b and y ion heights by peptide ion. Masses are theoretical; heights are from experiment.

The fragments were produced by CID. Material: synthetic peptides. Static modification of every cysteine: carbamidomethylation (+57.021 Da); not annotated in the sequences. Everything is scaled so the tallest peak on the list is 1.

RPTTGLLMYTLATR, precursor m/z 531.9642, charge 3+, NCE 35
175.119  0.06 y1
228.632  0.01 b4++
230.648  0.01 y4++
257.143  0.02 b5++
276.167  0.33 y2
281.171  0.04 y5++
313.685  0.05 b6++
347.204  0.81 y3
355.209  0.02 b3
362.703  0.24 y6++
370.227  0.36 b7++
428.223  0.20 y7++
435.747  0.77 b8++
456.257  0.03 b4
460.288  0.41 y4
484.765  0.05 y8++
513.278  0.27 b5
517.279  1.00 b9++
541.307  0.02 y9++
561.336  0.49 y5
567.802  0.67 b10++
620.342  0.04 y11++
624.344  0.78 b11++
626.362  0.24 b6
659.863  0.73 b12++
670.866  0.03 y12++
710.387  0.18 b13++
724.399  0.57 y6
739.446  0.42 b7
855.439  0.12 y7
870.487  0.21 b8
1033.550  0.04 b9

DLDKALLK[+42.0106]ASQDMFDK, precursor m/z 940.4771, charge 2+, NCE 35
344.145  0.01 b3
409.208  0.10 y3
472.240  0.06 b4
540.249  0.28 y4
543.277  0.18 b5
549.314  0.03 b10++
612.800  0.01 y10++
655.276  0.17 y5
656.361  0.30 b6
670.856  0.01 b12++
769.445  0.74 b7
783.334  0.11 y6
809.911  0.02 b14++
826.422  0.20 y14++
867.424  0.02 b15++
870.366  0.62 y7
882.964  0.28 y15++
1010.588  0.35 b9
1097.620  0.08 b10
1111.509  1.00 y9
1224.593  0.71 y10
1225.679  0.24 b11
1337.677  0.59 y11
1340.706  0.29 b12
1408.714  0.46 y12
1471.746  0.09 b13
1536.809  0.02 y13
1618.815  0.11 b14
1733.841  0.14 b15

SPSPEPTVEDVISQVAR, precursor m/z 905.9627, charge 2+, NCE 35
272.124  0.01 b3
345.224  0.03 y3
473.283  0.04 y4
498.219  0.14 b5
560.315  0.25 y5
657.357  0.73 y12++
673.399  0.18 y6
696.320  0.02 b7
721.878  0.04 y13++
770.404  0.90 y14++
772.468  0.22 y7
795.388  0.08 b8
813.920  0.69 y15++
862.447  0.10 y16++
887.495  0.21 y8
924.431  0.02 b9
1016.537  0.44 y9
1039.458  0.07 b10
1115.605  0.15 y10
1138.526  0.03 b11
1216.653  0.06 y11
1251.610  0.06 b12
1313.706  1.00 y12
1442.749  0.05 y13
1466.701  0.01 b14
1539.801  0.17 y14
1565.769  0.02 b15
1626.833  0.08 y15
1636.807  0.02 b16

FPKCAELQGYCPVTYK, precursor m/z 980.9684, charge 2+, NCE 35
310.176  0.02 y2
373.223  0.03 b3
411.224  0.08 y3
510.292  0.02 y4
533.254  0.02 b4
604.291  0.04 b5
607.345  0.18 y5
677.800  0.01 b11++
733.334  0.09 b6
767.376  0.15 y6
794.860  0.02 y13++
826.384  0.02 b14++
846.418  0.15 b7
858.908  1.00 y14++
907.916  0.20 b15++
930.439  0.06 y7
974.476  0.06 b8
987.460  0.19 y8
1031.498  0.04 b9
1115.519  0.13 y9
1194.561  0.16 b10
1228.603  0.15 y10
1354.592  0.16 b11
1357.646  0.11 y11
1428.683  0.10 y12
1550.713  0.12 b13
1588.713  0.14 y13
1651.761  0.06 b14
1716.808  0.02 y14

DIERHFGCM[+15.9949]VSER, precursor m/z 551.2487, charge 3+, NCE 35
175.119  0.19 y1
229.118  0.05 b2
304.162  0.03 y2
326.164  0.05 b5++
358.161  0.03 b3
391.194  0.35 y3
399.168  0.11 y6++
399.698  0.16 b6++
428.209  0.16 b7++
490.262  0.27 y4
501.213  0.57 y8++
508.224  1.00 b8++
514.262  0.16 b4
569.742  0.08 y9++
581.742  0.19 b9++
631.276  0.41 b10++
637.297  0.16 y5
647.793  0.16 y10++
651.321  0.59 b5
674.792  0.11 b11++
712.314  0.73 y11++
739.314  0.46 b12++
797.328  0.11 y6
798.389  0.11 b6
854.349  0.24 y7
855.411  0.16 b7
1001.418  0.05 y8

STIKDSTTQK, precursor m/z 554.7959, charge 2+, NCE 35
189.087  0.05 b2
275.171  0.04 y2
302.171  0.01 b3
376.219  0.05 y3
404.214  0.15 y7++
430.266  0.03 b4
460.756  0.45 y8++
477.267  0.04 y4
481.743  0.01 b9++
511.280  0.11 y9++
545.293  1.00 b5
564.299  0.21 y5
632.325  0.03 b6
679.326  0.68 y6
733.373  0.03 b7
807.421  0.39 y7
834.420  0.04 b8
920.505  0.11 y8
962.479  0.09 b9

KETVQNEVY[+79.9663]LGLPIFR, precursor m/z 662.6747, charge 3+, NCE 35
258.145  0.01 b2
266.666  0.08 y4++
322.187  0.03 y2
323.208  0.03 y5++
359.193  0.01 b3
408.261  0.04 y7++
415.206  0.03 b7++
435.271  0.03 y3
458.261  0.04 b4
464.740  0.04 b8++
529.775  0.05 y8++
532.324  1.00 y4
579.310  0.07 y9++
586.320  0.74 b5
642.797  0.26 b10++
643.831  0.20 y10++
645.408  0.24 y5
671.308  0.34 b11++
700.362  0.03 b6
700.852  0.02 y11++
702.430  0.58 y6
727.850  0.42 b12++
764.882  0.03 y12++
776.376  0.02 b13++
814.416  0.01 y13++
815.514  0.15 y7
829.405  0.11 b7
832.918  0.03 b14++
864.940  0.02 y14++
906.453  0.04 b15++
928.473  0.09 b8
929.461  0.05 y15++
1058.543  0.10 y8
1171.503  0.09 b9
1341.609  0.05 b11
1454.693  0.03 b12